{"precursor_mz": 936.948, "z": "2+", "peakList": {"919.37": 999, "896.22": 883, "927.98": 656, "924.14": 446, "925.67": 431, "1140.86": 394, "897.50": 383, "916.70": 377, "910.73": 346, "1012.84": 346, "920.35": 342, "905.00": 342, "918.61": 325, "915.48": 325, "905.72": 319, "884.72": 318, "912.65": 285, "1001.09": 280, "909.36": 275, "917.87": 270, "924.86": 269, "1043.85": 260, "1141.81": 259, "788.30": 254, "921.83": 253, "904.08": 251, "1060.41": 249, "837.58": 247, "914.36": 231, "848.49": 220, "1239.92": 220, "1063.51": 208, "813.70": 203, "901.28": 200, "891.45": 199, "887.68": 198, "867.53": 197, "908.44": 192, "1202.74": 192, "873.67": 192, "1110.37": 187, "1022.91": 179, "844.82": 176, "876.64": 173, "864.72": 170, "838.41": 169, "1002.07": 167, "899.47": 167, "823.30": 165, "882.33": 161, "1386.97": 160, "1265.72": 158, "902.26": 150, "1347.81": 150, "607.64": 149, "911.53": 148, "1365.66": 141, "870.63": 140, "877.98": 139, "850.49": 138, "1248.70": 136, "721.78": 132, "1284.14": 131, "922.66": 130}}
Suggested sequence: QAVTSM[+15.9949]VQQAM[+15.9949]QYLDK
Match probability: 99%
Mods: oxidation on M6 and oxidation on M11
Explained intensity: 17%
Bond coverage: 7 of 15
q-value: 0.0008
Precursor neutral mass: 1871.881 Da
Residues whose order the peaks leave open: Q1-V3, T4-S5, M11-K16
Assignments: 927.98 [prec-H2O(2+)]; 1140.86 [y9]; 1012.84 [y8]; 884.72 [y7]; 1141.81 [y9+i]; 788.30 [y13(2+)]; 1239.92 [y10]; 813.70 [y6]; 1386.97 [y11]

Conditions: This one is from Selaginella moellendorffii. Sample conditions: run type: fraction series; material: green tissue; extract: native protein extract, size exclusion chromatography; fraction: SEC fraction 04. The proteins underwent trypsin digestion. Data were collected on Orbitrap Fusion Lumos. Expect fragment mass errors of up to 0.5 m/z.